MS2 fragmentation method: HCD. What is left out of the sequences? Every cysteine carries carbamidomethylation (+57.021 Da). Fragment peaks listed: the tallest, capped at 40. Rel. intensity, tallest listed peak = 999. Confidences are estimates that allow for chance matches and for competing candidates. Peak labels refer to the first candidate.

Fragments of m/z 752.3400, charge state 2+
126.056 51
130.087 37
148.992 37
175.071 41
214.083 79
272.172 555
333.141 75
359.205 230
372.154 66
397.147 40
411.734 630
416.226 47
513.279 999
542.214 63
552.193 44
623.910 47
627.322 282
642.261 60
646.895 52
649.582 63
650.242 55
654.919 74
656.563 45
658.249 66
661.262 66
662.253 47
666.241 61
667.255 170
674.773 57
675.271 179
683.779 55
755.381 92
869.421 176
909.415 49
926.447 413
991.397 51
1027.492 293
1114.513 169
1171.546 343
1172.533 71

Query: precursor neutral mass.
Taking the proton mass 1.00728 off the m/z and then multiplying by 2 gives 1502.665 Da.

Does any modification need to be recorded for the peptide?
The answer is no.

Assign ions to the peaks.
175.071 → b2+
214.083 → b3-H2O+
272.172 → y2+
333.141 → b4+
359.205 → y3+
372.154 → b5-H2O+
416.226 → y4+
513.279 → y5+
627.322 → y6+
755.381 → y7+
869.421 → y8+
909.415 → y9-NH3+
926.447 → y9+
1027.492 → y10+
1171.546 → y12+

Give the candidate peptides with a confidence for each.
SSGTGSTGNQNPGSPR
Conf.: high, 99%

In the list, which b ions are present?
b2 and b4.

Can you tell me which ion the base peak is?
The peak at m/z 513.279 is y5+: the last 5 residues (PGSPR), charge 1+.

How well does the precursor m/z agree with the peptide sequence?
The expected m/z is 752.3428, making the error -3.7 ppm.

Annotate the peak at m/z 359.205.
The ion observed at m/z 359.205 is y3+. It represents the last 3 residues (SPR), charge 1+.